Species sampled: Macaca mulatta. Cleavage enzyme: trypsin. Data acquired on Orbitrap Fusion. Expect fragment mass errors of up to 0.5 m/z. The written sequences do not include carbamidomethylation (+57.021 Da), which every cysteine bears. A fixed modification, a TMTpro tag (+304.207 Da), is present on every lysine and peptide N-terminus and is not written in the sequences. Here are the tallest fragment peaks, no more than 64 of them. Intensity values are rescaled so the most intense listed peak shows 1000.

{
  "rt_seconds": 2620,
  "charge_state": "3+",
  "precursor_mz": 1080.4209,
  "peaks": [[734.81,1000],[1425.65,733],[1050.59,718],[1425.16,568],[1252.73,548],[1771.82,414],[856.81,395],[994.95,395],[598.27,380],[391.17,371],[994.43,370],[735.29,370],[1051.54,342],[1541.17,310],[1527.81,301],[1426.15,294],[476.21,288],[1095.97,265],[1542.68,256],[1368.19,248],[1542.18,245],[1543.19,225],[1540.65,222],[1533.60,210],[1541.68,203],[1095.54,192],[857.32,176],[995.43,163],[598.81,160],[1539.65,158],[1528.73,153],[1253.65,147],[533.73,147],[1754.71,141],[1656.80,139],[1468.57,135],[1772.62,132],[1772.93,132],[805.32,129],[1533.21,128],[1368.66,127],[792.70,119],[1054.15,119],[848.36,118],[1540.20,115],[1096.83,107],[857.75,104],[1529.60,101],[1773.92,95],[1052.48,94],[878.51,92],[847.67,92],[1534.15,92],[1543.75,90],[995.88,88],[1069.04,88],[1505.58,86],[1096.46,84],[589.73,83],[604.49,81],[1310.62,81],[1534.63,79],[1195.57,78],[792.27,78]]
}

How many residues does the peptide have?
It contains 25 residues.

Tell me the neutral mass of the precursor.
3238.241 Da, found by subtracting 1.00728 from the m/z and multiplying the difference by 3.

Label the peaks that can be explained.
y3 +SER 391.17; y7(2+) 476.21; y8(2+) +D 533.73; y9 +E 1195.57; y9(2+) 598.27; y10 +D 1310.62; y12(2+) +SA 734.81; y13(2+) +D 792.70; y14(2+) +E 856.81; y16(2+) +CD 994.43; y18(2+) +SD 1095.54; b3 +SLV 604.49; b5 +CN 878.51; b7 +GD 1050.59; b9 +SD 1252.73; b11 +CD 1527.81; b12 +E 1656.80; b13 +D 1771.82; b24(2+) 1533.21; y12 or b23(2+) 1468.57; b7 M+1 1051.54; b9 M+1 1253.65; b11 M+1 1528.73; b13 M+1 1772.62

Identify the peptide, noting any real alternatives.
SLVCNGDSDCDEDSADEDRCEDSER
P(correct): 99%

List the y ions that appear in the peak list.
y3, y7, y8, y9, y10, y12, y13, y14, y16 and y18.

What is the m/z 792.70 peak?
m/z 792.70 = y13(2+); the last 13 residues (DSADEDRCEDSER), charge 2+.